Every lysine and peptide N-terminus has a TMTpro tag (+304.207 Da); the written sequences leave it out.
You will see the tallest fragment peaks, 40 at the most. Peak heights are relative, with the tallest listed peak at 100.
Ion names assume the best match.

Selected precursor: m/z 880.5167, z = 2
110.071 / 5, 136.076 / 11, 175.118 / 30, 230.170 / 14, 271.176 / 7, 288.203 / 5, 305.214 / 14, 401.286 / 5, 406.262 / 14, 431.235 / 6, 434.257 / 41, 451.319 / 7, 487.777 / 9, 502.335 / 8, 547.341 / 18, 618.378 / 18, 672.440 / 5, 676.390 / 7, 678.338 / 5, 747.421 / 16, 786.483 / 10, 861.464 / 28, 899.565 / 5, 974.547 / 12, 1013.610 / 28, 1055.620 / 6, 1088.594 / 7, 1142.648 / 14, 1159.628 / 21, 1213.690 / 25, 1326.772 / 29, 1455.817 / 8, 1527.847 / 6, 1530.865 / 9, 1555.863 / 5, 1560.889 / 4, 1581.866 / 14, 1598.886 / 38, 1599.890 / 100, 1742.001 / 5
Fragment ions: [(434.257, "b1"), (175.118, "y1"), (1326.772, "y12"), (861.464, "b5"), (1013.610, "y9"), (1213.690, "y11"), (1159.628, "b8"), (547.341, "b2"), (618.378, "b3"), (747.421, "b4"), (305.214, "intact tag"), (406.262, "a1"), (1142.648, "y10"), (974.547, "b6"), (786.483, "y7"), (502.335, "y4"), (1088.594, "b7"), (271.176, "y2-NH3"), (672.440, "y6"), (288.203, "y2"), (899.565, "y8"), (401.286, "y3")]
Shortlist:
1. ELAENINAVTLLR - 0.99
Modified residues: only the fixed ones | Error: +1.4 ppm | Bond coverage: 12 of 12 | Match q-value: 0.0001 | From protein: Golgin subfamily A member 4 (Golga4, Q91VW5) | Precursor neutral mass: 1759.019 Da

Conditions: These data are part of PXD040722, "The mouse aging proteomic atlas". The biological source of the sample is Mus musculus. The sample: strain: C57BL/6J; genotype: wild type; mixed in run: ages 6, 15, 24 and 30 months. Digestion was done with trypsin. The peptides were measured on Orbitrap Fusion Lumos.